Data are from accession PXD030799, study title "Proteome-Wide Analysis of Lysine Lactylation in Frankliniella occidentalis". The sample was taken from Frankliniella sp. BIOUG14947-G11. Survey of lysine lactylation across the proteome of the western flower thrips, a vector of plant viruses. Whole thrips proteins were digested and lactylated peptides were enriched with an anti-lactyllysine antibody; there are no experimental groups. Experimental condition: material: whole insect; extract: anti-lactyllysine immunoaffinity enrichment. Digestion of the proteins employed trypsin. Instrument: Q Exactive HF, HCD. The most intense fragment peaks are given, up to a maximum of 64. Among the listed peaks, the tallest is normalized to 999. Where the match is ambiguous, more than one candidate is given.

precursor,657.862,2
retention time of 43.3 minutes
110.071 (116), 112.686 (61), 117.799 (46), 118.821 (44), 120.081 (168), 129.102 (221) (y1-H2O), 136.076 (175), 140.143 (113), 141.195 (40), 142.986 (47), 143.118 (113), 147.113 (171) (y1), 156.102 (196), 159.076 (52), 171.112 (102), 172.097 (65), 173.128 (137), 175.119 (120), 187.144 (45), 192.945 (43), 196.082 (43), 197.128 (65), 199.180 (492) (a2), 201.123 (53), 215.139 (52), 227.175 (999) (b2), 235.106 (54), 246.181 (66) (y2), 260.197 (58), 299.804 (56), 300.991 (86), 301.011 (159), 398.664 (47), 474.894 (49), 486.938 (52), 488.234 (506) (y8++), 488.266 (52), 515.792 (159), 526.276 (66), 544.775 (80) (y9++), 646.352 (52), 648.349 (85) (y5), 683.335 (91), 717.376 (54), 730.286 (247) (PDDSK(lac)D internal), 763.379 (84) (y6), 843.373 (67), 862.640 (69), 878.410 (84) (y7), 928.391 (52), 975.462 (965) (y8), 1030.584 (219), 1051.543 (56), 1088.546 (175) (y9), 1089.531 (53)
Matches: {"ILLPDDSK(lac)DVK": 0.90}
Molecular formula: C58H99N13O21; Matched intensity: 55%; Cleavages seen: 7 of 10; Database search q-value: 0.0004